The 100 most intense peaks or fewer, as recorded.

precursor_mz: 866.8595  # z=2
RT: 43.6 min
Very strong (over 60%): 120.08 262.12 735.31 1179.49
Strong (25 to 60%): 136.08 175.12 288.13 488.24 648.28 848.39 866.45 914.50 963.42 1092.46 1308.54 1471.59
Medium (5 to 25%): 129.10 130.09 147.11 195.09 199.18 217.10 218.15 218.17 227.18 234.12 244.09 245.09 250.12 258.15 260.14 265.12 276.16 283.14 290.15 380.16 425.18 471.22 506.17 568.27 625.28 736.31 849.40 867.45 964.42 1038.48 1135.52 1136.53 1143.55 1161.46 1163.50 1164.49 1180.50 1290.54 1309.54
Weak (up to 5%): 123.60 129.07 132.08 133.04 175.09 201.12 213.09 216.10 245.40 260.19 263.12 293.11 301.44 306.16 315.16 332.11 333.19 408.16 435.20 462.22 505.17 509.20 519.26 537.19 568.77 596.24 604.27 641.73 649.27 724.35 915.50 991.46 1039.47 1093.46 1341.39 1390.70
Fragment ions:
120.08	Imm-F
133.04	Imm-C(cam)
136.08	Imm-Y
175.12	y1
201.12	internal IS
234.12	a2
245.09	b2-NH3
262.12	b2
263.12	b2 isotope
265.12	internal YE-CO
293.11	internal YE
332.11	internal SED
408.16	b3-NH3
425.18	b3
471.22	y4-NH3
488.24	y4
537.19	b4-NH3
648.28	y5
735.31	y6
736.31	y6 isotope
848.39	y7
849.40	y7 isotope
963.42	y8
1092.46	y9
1093.46	y9 isotope
1179.49	y10
1180.50	y10 isotope
1290.54	y11-H2O
1308.54	y11
1309.54	y11 isotope
1471.59	y12
Ranking:
  FNYESEDISC[Carbamidomethyl]PSER | 99%
Chemical formula: C72H105N19O29S | Theoretical neutral mass: 1731.7046 Da | Explained intensity: 61% | Bonds covered: 10 of 13 | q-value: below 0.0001 | Observed mass: 1731.704 Da | Order taken from the database: F1-N2, P11-E13

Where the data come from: This sample is of Mus musculus origin. Experimental condition: material: prostate; treatment: untreated; time: 8 weeks. Peptides were generated by digestion with trypsin. MS instrument: Q Exactive | fragmentation: HCD.